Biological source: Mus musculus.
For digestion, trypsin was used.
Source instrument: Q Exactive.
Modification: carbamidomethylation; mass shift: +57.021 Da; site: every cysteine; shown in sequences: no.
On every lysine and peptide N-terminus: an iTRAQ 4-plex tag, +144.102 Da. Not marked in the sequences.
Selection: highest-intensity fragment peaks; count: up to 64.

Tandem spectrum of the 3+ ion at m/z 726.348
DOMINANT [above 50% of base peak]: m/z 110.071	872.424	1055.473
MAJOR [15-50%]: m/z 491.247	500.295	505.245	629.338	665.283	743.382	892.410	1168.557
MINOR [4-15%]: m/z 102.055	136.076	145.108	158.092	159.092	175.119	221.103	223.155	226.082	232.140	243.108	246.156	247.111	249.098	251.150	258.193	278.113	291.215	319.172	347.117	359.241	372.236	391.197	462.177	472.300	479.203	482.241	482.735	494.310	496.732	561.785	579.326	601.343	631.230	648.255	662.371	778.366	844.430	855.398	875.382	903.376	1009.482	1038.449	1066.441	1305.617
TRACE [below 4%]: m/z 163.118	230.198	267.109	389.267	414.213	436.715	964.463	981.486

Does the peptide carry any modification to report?
No, nothing to report.

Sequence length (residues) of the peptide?
Length: 16 residues.

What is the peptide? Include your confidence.
LNQENEHIYNLWCSGR, near certain, 99%

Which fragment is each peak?
imm(E) at 102.055; imm(H) at 110.071; imm(Y) at 136.076; intact tag at 145.108; y1-17 at 158.092; imm(W) at 159.092; y1 at 175.119; internal-HI-28 at 223.155; a1 at 230.198; y2 at 232.140; internal-NQ at 243.108; internal-EH-18 at 249.098; internal-HI at 251.150; b1 at 258.193; internal-EH at 267.109; internal-YN at 278.113; y3 at 319.172; internal-WC at 347.117; b2 at 372.236; internal-IYN at 391.197; internal-HIY at 414.213; y4-17 at 462.177; a3 at 472.300; y4 at 479.203; b7-17^2 at 496.732; b3 at 500.295; b7^2 at 505.245; b8^2 at 561.785; a4 at 601.343; b4 at 629.338; y5-17 at 648.255; y5 at 665.283; b5 at 743.382; y6 at 778.366; a6 at 844.430; b6-17 at 855.398; b6 at 872.424; y7-17 at 875.382; y7 at 892.410; a7 at 981.486; b7 at 1009.482; y8-17 at 1038.449; y8 at 1055.473; y9 at 1168.557; y10 at 1305.617

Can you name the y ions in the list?
y1, y2, y3, y4, y5, y6, y7, y8, y9 and y10.

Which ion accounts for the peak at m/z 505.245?
Assignment for m/z 505.245: b7^2, i.e. the first 7 residues (LNQENEH), charge 2+.

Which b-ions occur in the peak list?
b1, b2, b3, b4, b5, b6, b7 and b8.

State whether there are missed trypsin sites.
None.